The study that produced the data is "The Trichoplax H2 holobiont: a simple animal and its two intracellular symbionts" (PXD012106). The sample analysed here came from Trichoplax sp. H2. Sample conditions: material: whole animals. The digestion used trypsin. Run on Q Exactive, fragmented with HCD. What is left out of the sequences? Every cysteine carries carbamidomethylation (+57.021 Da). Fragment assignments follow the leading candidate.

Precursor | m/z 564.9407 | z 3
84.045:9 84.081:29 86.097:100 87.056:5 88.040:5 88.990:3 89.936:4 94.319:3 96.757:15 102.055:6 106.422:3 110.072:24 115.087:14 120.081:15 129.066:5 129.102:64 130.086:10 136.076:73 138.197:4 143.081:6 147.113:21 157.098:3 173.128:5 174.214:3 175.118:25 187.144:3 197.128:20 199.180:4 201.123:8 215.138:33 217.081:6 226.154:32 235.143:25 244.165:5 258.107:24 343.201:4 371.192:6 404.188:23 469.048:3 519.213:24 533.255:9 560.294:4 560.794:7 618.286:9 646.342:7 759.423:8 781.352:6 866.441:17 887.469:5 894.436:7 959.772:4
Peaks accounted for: 175.118 -> y1; 404.188 -> y4; 519.213 -> y5; 618.286 -> y6; 781.352 -> y7; 894.436 -> y8; 560.294 -> y10^2+; 102.055 -> a1; 215.138 -> a2; 217.081 -> internal-TD; 226.154 -> internal-PK; 84.045 -> imm E-H2O; 84.081 -> imm K-NH3; 86.097 -> imm L/I; 88.040 -> imm D; 136.076 -> imm Y
Peptide call: EITDDPKLYVDGGDR
Match confidence: 0.99
Competing matches: none found
Calculated mass: 1691.8002 Da
Error: +0.0 ppm
Explained intensity: 51%
Protein: Calpain catalytic domain-containing protein (TRIADDRAFT_21543, B3RNL8)
Measured neutral mass: 1691.800 Da
Residues the ladder does not order: E1-D5, P6-K7, G12-D14